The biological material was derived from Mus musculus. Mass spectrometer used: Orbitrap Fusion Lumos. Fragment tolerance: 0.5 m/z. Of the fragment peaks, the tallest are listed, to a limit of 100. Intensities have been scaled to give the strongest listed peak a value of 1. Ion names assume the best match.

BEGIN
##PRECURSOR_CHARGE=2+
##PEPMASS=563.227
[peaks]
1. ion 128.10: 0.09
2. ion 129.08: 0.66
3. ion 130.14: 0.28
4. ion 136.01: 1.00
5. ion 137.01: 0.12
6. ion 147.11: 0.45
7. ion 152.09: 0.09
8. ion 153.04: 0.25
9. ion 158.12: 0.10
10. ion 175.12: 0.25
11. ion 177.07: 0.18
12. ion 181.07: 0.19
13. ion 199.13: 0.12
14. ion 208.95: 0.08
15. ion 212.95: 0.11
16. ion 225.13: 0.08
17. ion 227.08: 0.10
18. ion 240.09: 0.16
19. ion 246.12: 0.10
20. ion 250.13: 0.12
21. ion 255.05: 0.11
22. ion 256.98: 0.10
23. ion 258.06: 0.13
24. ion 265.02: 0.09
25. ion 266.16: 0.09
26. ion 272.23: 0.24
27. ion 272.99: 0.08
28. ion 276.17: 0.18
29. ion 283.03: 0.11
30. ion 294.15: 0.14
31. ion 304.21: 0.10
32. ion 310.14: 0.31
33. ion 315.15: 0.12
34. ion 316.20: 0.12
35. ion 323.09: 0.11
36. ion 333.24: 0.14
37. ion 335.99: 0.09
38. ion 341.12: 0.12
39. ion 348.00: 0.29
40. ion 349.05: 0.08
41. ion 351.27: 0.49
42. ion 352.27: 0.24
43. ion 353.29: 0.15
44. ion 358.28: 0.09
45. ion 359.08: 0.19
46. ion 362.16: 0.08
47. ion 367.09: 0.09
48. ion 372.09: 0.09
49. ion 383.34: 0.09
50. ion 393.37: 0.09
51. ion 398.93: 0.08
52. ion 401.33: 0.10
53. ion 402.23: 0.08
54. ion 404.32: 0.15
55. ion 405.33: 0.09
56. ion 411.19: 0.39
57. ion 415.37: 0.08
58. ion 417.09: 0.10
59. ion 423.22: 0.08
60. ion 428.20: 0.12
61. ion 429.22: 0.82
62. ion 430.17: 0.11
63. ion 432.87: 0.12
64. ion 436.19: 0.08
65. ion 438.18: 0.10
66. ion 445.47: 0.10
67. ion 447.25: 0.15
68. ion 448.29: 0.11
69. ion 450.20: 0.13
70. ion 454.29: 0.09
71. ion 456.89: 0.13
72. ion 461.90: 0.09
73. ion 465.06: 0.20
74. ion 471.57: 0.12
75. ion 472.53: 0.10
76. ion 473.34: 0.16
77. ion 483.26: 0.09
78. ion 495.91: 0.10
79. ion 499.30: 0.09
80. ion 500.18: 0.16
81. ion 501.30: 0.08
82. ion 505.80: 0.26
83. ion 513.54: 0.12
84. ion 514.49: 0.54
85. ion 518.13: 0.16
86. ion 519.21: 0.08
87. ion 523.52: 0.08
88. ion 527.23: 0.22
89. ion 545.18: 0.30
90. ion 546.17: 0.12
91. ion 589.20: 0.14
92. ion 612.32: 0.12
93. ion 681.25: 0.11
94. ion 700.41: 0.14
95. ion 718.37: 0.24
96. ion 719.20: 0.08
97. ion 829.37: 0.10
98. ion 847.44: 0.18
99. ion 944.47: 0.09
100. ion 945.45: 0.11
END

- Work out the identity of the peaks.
  m/z 129.08: y1-H2O
m/z 147.11: y1
m/z 181.07: b2-H3PO4
m/z 276.17: y2
m/z 310.14: b3-H3PO4
m/z 315.15: y3-H2O
m/z 316.20: y3-NH3
m/z 333.24: y3
m/z 404.32: y4
m/z 514.49: precursor-H3PO4^2
m/z 718.37: y7
m/z 719.20: y7 13C
m/z 829.37: y8-H2O
m/z 847.44: y8
m/z 944.47: y9

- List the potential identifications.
  T[Phospho]PEEANAGEK (almost certain, 99%)

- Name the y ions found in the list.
  y1, y2, y3, y4, y7, y8 and y9.

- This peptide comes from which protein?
  CapZ-interacting protein (Rcsd1, Q3UZA1), residues 256 to 265.